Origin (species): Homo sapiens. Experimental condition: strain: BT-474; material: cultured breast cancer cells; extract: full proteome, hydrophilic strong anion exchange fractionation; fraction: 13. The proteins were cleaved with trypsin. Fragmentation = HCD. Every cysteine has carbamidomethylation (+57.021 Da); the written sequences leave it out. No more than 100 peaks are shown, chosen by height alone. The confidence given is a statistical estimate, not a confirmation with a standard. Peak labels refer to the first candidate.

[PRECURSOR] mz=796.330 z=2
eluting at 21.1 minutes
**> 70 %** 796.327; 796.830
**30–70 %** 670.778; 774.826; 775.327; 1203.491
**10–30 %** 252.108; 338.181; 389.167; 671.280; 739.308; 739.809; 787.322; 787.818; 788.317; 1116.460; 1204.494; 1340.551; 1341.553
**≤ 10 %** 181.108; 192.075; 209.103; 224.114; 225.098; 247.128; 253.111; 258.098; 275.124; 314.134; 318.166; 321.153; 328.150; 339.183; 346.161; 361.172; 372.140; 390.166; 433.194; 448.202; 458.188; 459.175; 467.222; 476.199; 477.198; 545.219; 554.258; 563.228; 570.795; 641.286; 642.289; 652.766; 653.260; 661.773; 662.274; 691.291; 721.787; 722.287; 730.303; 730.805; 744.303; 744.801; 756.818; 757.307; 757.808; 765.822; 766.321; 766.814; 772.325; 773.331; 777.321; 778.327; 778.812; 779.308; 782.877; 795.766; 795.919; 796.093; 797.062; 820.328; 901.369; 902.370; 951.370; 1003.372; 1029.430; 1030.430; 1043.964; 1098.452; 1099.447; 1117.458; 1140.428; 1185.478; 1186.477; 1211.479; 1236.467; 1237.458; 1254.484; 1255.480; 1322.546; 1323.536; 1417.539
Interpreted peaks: {"338.18": "y2", "467.22": "y3", "554.26": "y4", "641.29": "y5", "772.33": "y6", "901.37": "y7", "1029.43": "y8", "1116.46": "y9", "1203.49": "y10", "1340.55": "y11", "670.78": "y11(2+)", "739.31": "y12(2+)", "252.11": "b2", "389.17": "b3", "476.20": "b4", "563.23": "b5", "691.29": "b6", "820.33": "b7", "951.37": "b8", "1254.48": "b11", "1417.54": "b12", "321.15": "y2-NH3", "1098.45": "y9-H2O", "1185.48": "y10-H2O", "1322.55": "y11-H2O", "661.77": "y11-H2O(2+)", "730.30": "y12-H2O(2+)", "458.19": "b4-H2O", "545.22": "b5-H2O", "1236.47": "b11-H2O", "224.11": "a2", "361.17": "a3", "448.20": "a4", "787.32": "prec-H2O(2+)", "787.82": "prec-NH3(2+)", "796.33": "prec(2+)", "225.10": "HS internal", "247.13": "HH-CO internal", "275.12": "HH internal", "253.11": "b2+i", "339.18": "y2+i", "477.20": "b4+i", "642.29": "y5+i", "662.27": "y11-H2O(2+)+i", "671.28": "y11(2+)+i", "730.81": "y12-H2O(2+)+i", "739.81": "y12(2+)+i", "773.33": "y6+i", "788.32": "prec-NH3(2+)+i", "796.83": "prec(2+)+i", "902.37": "y7+i", "1030.43": "y8+i", "1099.45": "y9-H2O+i", "1117.46": "y9+i", "1186.48": "y10-H2O+i", "1204.49": "y10+i", "1255.48": "b11+i", "1341.55": "y11+i"}
Possible peptides:
1. [Carbamyl]-AHHSSQEMSSEYR (99%)
PTMs: carbamylation on the N-terminus
Chemical formula: C63H94N22O25S
Bonds covered: 12 of 12
Taxon: Homo sapiens
Neutral mass: 1590.645 Da
Stretches of unproven order: none